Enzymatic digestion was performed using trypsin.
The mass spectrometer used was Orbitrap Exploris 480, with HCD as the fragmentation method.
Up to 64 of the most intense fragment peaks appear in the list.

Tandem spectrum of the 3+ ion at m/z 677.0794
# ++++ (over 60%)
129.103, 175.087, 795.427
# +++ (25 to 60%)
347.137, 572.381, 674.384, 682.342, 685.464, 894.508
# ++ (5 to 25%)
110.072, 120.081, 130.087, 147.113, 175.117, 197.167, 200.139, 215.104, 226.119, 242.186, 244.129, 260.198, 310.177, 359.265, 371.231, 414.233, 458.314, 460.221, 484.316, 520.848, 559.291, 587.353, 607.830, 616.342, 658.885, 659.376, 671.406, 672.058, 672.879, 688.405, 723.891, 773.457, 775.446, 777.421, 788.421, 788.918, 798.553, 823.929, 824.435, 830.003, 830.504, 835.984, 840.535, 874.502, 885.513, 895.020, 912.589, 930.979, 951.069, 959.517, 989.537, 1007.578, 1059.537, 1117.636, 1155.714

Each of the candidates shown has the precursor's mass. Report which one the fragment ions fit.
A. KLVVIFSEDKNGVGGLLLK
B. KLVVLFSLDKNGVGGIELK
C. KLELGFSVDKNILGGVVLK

Candidate C.

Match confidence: near certain, 99%
Identified fragments: 120.08 [immonium F], 129.10 [y1-18], 130.09 [y1-17], 147.11 [y1], 215.10 [int(VD)], 242.19 [b2], 244.13 [int(DK)], 260.20 [y2], 359.27 [y3], 371.23 [b3], 484.32 [b4], 520.85 [y10^2+], 572.38 [y6], 607.83 [b11-17^2+], 616.34 [b11^2+], 671.41 [y13^2+], 672.88 [b12^2+], 685.46 [y7], 688.41 [b6], 773.46 [y15^2+], 775.45 [b7], 798.55 [y8], 830.00 [y16^2+], 830.50 [y16^2+ isotope], 835.98 [b16^2+], 874.50 [b8], 885.51 [b17^2+], 894.51 [y17^2+], 912.59 [y9], 951.07 [y18^2+], 989.54 [b9], 1117.64 [b10], 1155.71 [y11]
Probable co-eluting peptide: LADVLHERVVGQEEAVDAVSEAVLR [z=4] - 458.31 [y4], 587.35 [y5], 674.38 [y6], 959.52 [y9]